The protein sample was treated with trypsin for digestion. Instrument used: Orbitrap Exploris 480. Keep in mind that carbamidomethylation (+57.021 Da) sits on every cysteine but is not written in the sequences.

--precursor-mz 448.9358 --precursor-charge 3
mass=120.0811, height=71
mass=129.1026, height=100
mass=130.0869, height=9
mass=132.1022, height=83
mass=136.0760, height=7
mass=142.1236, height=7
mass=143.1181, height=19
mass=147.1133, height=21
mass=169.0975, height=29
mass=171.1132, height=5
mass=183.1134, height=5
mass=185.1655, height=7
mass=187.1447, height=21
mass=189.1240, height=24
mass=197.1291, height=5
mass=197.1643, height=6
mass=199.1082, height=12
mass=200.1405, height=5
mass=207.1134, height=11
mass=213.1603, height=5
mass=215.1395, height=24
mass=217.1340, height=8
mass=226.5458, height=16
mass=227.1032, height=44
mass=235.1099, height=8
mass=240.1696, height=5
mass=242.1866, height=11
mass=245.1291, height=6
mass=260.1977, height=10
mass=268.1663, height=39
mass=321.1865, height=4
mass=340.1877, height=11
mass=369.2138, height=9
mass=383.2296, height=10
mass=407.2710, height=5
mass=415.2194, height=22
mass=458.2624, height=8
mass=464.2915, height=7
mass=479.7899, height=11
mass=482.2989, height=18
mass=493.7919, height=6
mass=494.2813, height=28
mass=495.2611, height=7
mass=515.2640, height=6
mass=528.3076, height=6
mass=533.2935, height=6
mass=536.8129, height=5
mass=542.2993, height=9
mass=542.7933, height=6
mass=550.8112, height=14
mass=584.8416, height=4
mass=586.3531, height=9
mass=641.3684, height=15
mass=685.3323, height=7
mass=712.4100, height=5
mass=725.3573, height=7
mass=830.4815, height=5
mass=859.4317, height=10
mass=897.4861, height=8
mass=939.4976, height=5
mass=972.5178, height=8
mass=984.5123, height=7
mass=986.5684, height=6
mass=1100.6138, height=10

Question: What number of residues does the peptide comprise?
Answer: The peptide has 12 residues.

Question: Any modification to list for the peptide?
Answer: Nope.

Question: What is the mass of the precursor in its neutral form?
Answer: 1343.786 Da. Working: subtract the proton mass 1.00728 from the m/z, then multiply by 3.

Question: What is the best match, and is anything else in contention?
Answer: KLTDKPFGVNII
Certainty: very strong, 99%

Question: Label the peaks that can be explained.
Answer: 132.1022 -> y1 | 242.1866 -> b2 | 458.2624 -> b4 | 586.3531 -> b5 | 830.4815 -> b7 | 986.5684 -> b9 | 493.7919 -> b9++ | 1100.6138 -> b10 | 550.8112 -> b10++ | 542.2993 -> b10-NH3++ | 515.2640 -> int. PFGVN | 120.0811 -> imm F

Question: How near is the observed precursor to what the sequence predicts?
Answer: Error in ppm: +3.2 (calculated m/z 448.9344).

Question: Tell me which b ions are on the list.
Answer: b2, b4, b5, b7, b9 and b10.